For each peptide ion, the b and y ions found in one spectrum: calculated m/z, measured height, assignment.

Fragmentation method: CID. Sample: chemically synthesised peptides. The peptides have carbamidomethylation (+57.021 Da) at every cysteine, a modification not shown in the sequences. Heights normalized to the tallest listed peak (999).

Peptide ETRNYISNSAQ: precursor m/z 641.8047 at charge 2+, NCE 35
218.114 | 60 [y2]; 305.146 | 119 [y3]; 387.199 | 75 [b3]; 419.188 | 134 [y4]; 489.736 | 60 [b8^2]; 501.242 | 75 [b4]
506.221 | 879 [y5]; 526.760 | 60 [y9^2]; 533.252 | 89 [b9^2]; 568.770 | 268 [b10^2]; 577.283 | 209 [y10^2]; 619.305 | 298 [y6]
664.305 | 164 [b5]; 777.389 | 999 [b6]; 782.368 | 60 [y7]; 864.421 | 179 [b7]; 896.411 | 75 [y8]; 978.464 | 209 [b8]
1052.512 | 60 [y9]; 1065.496 | 224 [b9]; 1136.533 | 805 [b10]

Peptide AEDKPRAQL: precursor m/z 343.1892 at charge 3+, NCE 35
132.102 | 80 [y1]; 201.087 | 230 [b2]; 271.134 | 20 [b5^2]; 316.114 | 10 [b3]; 331.198 | 140 [y3]; 349.185 | 40 [b6^2]
356.727 | 20 [y6^2]; 414.240 | 649 [y7^2]; 448.733 | 999 [b8^2]; 478.762 | 200 [y8^2]; 584.352 | 20 [y5]; 697.363 | 20 [b6]

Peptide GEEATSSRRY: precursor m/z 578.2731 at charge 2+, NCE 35
187.071 | 81 [b2]; 316.114 | 54 [b3]; 338.182 | 54 [y2]; 385.201 | 27 [y6^2]; 387.151 | 27 [b4]; 420.720 | 621 [y7^2]
485.241 | 999 [y8^2]; 488.199 | 297 [b5]; 818.364 | 81 [b8]

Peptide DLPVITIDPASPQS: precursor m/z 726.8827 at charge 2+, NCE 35
326.171 | 50 [b3]; 331.161 | 190 [y3]; 418.193 | 90 [y4]; 425.239 | 230 [b4]; 538.324 | 430 [b5]; 586.283 | 490 [y6]
639.371 | 160 [b6]; 701.310 | 999 [y7]; 752.455 | 330 [b7]; 814.394 | 120 [y8]; 867.482 | 360 [b8]; 915.442 | 749 [y9]
964.535 | 10 [b9]; 1028.526 | 340 [y10]; 1035.572 | 100 [b10]; 1122.604 | 350 [b11]; 1224.647 | 20 [y12]; 1337.731 | 20 [y13]